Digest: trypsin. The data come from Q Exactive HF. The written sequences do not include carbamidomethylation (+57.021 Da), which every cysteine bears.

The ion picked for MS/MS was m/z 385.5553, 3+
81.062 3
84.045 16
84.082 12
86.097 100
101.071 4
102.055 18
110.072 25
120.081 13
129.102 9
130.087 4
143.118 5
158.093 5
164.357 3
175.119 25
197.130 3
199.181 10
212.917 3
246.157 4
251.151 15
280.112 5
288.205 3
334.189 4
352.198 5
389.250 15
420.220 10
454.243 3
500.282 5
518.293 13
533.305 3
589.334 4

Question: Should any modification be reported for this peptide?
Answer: None.

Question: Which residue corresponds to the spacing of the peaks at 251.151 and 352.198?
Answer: The match is threonine (T): gap 101.047, residue mass 101.048.

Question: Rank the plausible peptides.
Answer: LHTLTAETLR, 99%

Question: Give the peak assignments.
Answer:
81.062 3 unassigned
84.045 16 immonium E-H2O
84.082 12 unassigned
86.097 100 immonium L/I
101.071 4 unassigned
102.055 18 immonium E
110.072 25 immonium H
120.081 13 unassigned
129.102 9 unassigned
130.087 4 unassigned
143.118 5 unassigned
158.093 5 y1-NH3
164.357 3 unassigned
175.119 25 y1
197.130 3 unassigned
199.181 10 unassigned
212.917 3 unassigned
246.157 4 unassigned
251.151 15 b2
280.112 5 unassigned
288.205 3 y2
334.189 4 b3-H2O
352.198 5 b3
389.250 15 y3
420.220 10 unassigned
454.243 3 unassigned
500.282 5 y4-H2O
518.293 13 y4
533.305 3 unassigned
589.334 4 y5